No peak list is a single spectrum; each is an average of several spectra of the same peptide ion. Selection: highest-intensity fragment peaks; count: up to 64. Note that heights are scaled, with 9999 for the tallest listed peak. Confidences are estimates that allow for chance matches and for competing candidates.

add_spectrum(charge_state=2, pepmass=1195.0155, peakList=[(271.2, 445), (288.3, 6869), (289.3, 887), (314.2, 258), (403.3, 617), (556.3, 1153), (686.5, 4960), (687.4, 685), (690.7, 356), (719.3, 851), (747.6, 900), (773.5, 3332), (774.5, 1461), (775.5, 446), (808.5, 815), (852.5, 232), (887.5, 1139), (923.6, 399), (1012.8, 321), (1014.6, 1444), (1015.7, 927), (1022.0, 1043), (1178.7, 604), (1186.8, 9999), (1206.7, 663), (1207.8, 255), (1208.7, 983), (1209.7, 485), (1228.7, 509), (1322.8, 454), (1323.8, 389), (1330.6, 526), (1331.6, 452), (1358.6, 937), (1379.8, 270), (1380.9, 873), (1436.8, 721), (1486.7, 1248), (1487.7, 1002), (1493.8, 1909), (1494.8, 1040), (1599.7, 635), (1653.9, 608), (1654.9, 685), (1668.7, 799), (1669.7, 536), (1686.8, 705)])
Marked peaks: 271.2 y2-NH3, 288.3 y2, 403.3 y3, 556.3 b4-NH3, 686.5 y5, 687.4 y5 M+1, 690.7 y13 2+, 719.3 b5-NH3 or y14 2+, 747.6 y15 2+, 773.5 y6, 774.5 y6 M+1, 852.5 b16 2+, 1014.6 y8, 1015.7 y8 M+1, 1022.0 y19 2+, 1208.7 y10, 1209.7 y10 M+1, 1322.8 y12, 1323.8 y12 M+1, 1358.6 b13-NH3, 1379.8 y13, 1436.8 y14, 1486.7 b14-NH3, 1487.7 b14-NH3 M+1, 1493.8 y15, 1494.8 y15 M+1, 1599.7 b15-NH3, 1653.9 y16, 1654.9 y16 M+1, 1686.8 b16-NH3
First choice: C[+57.0215]WPEYC[+57.0215]GGGGGGHQLSPWDIR, probability 0.99
Mods: carbamidomethylation on C1 and carbamidomethylation on C6 | Formula: C104H145N31O31S2 | Monoisotopic mass: 2388.0164 Da | Share of listed intensity explained: 66% | Order taken from the database: C1-W2, P3-Y5, G12-H13, Q14-L15, P17-W18, I20-R21

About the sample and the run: Species: Zea mays. Fragmented by HCD. Fragment masses are of low resolution, good to about 0.5 m/z.